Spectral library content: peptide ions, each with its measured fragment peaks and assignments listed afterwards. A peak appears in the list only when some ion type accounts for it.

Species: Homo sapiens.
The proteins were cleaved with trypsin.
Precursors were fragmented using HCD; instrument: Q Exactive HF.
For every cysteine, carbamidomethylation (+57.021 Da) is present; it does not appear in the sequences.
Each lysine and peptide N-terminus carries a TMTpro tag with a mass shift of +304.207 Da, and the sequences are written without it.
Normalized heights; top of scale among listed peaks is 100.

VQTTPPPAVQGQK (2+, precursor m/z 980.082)
305.2147 17 <tag ion>
363.2032 6 <int PPPA>
365.2183 3 <int PPAV>
376.2881 23 <a1>
404.2831 58 <b1>
451.3204 25 <y1>
462.2714 8 <int PPPAV>
504.3468 4 <a2>
516.3116 3 <y7++>
532.3422 31 <b2>
564.8391 13 <y8++>
579.3793 7 <y2>
590.3289 8 <int PPPAVQ>
605.3955 6 <a3>
613.3658 22 <y9++>
615.3796 8 <b3-H2O>
633.3901 33 <b3>
636.4008 30 <y3>
706.4435 14 <a4>
716.4274 27 <b4-H2O>
734.4378 74 <b4>
746.4498 3 <y4-H2O>
747.4327 8 <y4-NH3>
764.4598 23 <y4>
813.4803 4 <b5-H2O>
863.5284 11 <y5>
934.5659 3 <y6>
971.5717 4 <p-NH3++>
1031.6189 24 <y7>
1096.6359 3 <b8>
1111.6501 3 <y8-NH3>
1128.6715 39 <y8>
1195.7048 3 <b9>
1208.7018 6 <y9-NH3>
1225.7241 100 <y9>
1326.7720 6 <y10>
1427.8187 3 <y11>
1555.8754 3 <y12>
Confidence: 99%

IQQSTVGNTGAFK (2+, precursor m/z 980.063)
305.2146 42 <tag ion>
390.3038 43 <a1>
418.2988 100 <b1>
451.3204 79 <y1>
518.3633 6 <a2>
546.3578 51 <b2>
598.3890 51 <y2>
646.4221 9 <a3>
669.4266 18 <y3>
674.4168 41 <b3>
726.4483 36 <y4>
733.4529 6 <a4>
743.4370 6 <b4-H2O>
761.4496 27 <b4>
827.4965 28 <y5>
834.5029 5 <a5>
844.4901 15 <b5-H2O>
862.4972 37 <b5>
933.5688 7 <a6>
941.5401 15 <y6>
943.5563 20 <b6-H2O>
961.5661 34 <b6>
971.0566 6 <p-H2O++>
971.5537 18 <p-NH3++>
998.5607 64 <y7>
1018.5875 15 <b7>
1097.6301 17 <y8>
1132.6300 16 <b8>
1198.6763 14 <y9>
1233.6829 8 <b9>
1285.7112 18 <y10>
1290.7001 7 <b10>
1361.7357 11 <b11>
1396.7452 5 <y11-NH3>
1413.7714 8 <y11>
1508.8040 8 <b12>
1524.8055 9 <y12-NH3>
1541.8258 11 <y12>
Confidence: 99%

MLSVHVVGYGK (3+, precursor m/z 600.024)
110.0717 100 <immonium H>
136.0759 1 <immonium Y>
209.1399 4 <int VH-CO>
237.1348 3 <int VH>
305.2147 4 <tag ion>
336.2034 1 <y3++>
436.2552 6 <b1>
436.7533 30 <b5++>
451.3205 6 <y1>
486.2880 4 <b6++>
508.3422 15 <y2>
549.3397 6 <b2>
608.3771 1 <a3>
618.3616 10 <b3-H2O>
636.3720 27 <b3>
671.4058 7 <y3>
707.4457 8 <a4>
717.4306 17 <b4-H2O>
728.4274 22 <y4>
735.4406 56 <b4>
827.4963 17 <y5>
844.5068 1 <a5>
872.4998 4 <b5>
926.5656 4 <y6>
Confidence: 99%

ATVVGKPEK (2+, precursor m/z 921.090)
305.2146 30 <tag ion>
348.2569 10 <a1>
376.2518 31 <b1>
449.3053 2 <a2>
451.3205 24 <y1>
459.2884 3 <b2-H2O>
477.2996 30 <b2>
490.3313 10 <int GK>
548.3732 10 <a3>
558.3574 9 <b3-H2O>
576.3685 36 <b3>
580.3643 3 <y2>
582.8851 6 <b6++>
583.8749 6 <y5++>
589.3998 4 <int VGK>
633.4089 4 <y6++>
647.4420 5 <a4>
675.4372 33 <b4>
677.4161 100 <y3>
695.9326 4 <b8++>
732.4584 11 <b5>
912.0859 5 <p-H2O++>
1109.7152 8 <y4>
1136.7664 12 <a6>
1164.7614 39 <b6>
1166.7412 32 <y5>
1265.8079 16 <y6>
1364.8770 5 <y7>
1390.8552 5 <b8>
1465.9308 7 <y8>
Confidence: 99%